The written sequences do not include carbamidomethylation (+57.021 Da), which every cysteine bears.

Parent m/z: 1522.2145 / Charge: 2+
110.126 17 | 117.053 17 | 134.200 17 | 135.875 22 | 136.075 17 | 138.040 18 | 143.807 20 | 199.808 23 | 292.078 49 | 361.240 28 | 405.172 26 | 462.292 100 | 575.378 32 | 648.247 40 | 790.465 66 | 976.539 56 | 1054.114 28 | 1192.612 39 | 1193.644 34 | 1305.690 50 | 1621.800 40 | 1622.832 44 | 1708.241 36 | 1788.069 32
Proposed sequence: MCIGDAMDTEQAVSQTLTDWSQITLTK
Reliability: highly likely
Competing matches: none
Modifications: only the fixed ones; Theoretical neutral mass: 3042.3984 Da; From protein: Heat shock protein HslJ (VC_1663, Q9KRH9); Neutral mass: 3042.414 Da
Interpreted peaks: b2 (292.08), y3 (361.24), y4 (462.29), y5 (575.38), b6 (648.25), y7 (790.47), y8 (976.54), y10 (1192.61), y11 (1305.69)

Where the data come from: Organism(s): Vibrio cholerae O1 biovar El Tor str. N16961. Cells lysed by French Press, membranes pelleted by ultracentrifugation, SDS-PAGE gel cut into 10 bands, in-gel trypsin digestion, nanoLC-MS/MS on Orbitrap Fusion Lumos, data-dependent acquisition. Sample details: strain: N16961; material: membrane fraction; fraction: gel band 10. Enzyme: trypsin. The instrument used was Orbitrap Fusion Lumos.